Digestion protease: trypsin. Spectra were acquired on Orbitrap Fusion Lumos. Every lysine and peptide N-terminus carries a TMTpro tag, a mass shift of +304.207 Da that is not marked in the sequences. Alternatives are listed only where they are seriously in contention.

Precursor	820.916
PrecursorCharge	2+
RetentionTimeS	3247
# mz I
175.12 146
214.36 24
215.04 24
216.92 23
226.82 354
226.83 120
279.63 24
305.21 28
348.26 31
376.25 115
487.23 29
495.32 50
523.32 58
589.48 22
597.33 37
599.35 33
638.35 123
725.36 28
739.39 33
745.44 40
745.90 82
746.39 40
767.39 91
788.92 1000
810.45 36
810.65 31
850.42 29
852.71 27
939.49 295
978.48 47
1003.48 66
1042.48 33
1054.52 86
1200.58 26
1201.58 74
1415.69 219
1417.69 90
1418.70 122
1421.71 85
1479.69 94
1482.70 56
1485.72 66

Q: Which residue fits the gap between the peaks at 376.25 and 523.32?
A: They sit 147.07 apart, and that matches phenylalanine (F) (residue mass 147.07).

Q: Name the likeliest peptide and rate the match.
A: AFN(deam)EM(ox)QPIVDR - high, 99%

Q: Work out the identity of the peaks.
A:
  175.12 y1
  305.21 tag ion
  348.26 a1
  376.25 b1
  495.32 a2
  523.32 b2
  599.35 y5
  638.35 b3
  739.39 a4
  767.39 b4
  788.92 p-CH4SO++
  810.45 y7-CH4SO
  850.42 b5-CH4SO
  939.49 y8-CH4SO
  978.48 b6-CH4SO
  1003.48 y8
  1042.48 b6
  1054.52 y9-CH4SO
  1201.58 y10-CH4SO

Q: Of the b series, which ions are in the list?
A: b1, b2, b3, b4 and b6.

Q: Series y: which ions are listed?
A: y1, y5 and y8.

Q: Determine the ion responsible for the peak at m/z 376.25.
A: Peak m/z 376.25 -> b1: the first residue (A), charge 1+.